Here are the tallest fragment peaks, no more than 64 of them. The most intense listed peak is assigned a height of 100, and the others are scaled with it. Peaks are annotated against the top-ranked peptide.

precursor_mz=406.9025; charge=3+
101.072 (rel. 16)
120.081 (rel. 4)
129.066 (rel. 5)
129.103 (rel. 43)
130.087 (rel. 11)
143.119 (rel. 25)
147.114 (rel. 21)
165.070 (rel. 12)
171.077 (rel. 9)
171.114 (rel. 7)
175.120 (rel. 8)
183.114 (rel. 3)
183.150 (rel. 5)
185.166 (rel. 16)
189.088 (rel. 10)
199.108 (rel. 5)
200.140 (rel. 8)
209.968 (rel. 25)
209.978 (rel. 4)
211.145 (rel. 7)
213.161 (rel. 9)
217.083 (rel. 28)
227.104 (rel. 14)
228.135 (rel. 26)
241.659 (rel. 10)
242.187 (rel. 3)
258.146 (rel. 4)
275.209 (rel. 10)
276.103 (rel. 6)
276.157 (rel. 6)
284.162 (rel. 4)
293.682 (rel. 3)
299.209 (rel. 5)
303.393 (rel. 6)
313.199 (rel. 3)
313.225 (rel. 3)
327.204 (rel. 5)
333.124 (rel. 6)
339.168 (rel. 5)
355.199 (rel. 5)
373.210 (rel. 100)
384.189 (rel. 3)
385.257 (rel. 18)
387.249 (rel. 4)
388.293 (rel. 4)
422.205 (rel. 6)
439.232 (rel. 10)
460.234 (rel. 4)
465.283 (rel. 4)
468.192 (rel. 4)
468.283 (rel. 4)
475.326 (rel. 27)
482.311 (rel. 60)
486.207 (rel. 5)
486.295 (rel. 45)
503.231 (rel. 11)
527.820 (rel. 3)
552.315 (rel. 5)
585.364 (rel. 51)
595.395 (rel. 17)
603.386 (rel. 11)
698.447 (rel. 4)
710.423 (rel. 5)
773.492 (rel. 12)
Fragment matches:
147.114,y1 +K
275.209,y2 +K
388.293,y3 +L
475.326,y4 +S
603.386,y5 +Q
773.492,y7 +GL
387.249,y7(2+)
276.103,b2 +M(ox)Q
333.124,b3 +G
503.231,b5 +LG
129.103,y1-18
130.087,y1-17
293.682,y5-17(2+)
527.820,y10-17(2+)
439.232,b5-64
486.207,b5-17
552.315,b6-64
101.072,Imm-Q
Top hit: M(ox)QGLGLQSLKK, 99%
PTMs: oxidation on M1
Monoisotopic mass: 1217.6802 Da
Intensity explained: 25%
Backbone bonds with an ion: 9 of 10
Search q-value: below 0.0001
Protein's organism: Drosophila melanogaster
Order taken from the database: M1-Q2
Further peaks fit a co-eluting peptide: GGIVLPEK [z=2] - b3 228.135, y2 276.157, b4 327.204, y3 373.210, y4 486.295, y5 585.364, y6 698.447

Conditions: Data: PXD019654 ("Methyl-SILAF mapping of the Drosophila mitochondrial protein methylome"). The sample analysed here came from Drosophila melanogaster. The proteins had been digested by trypsin. Ion dissociation was performed by HCD.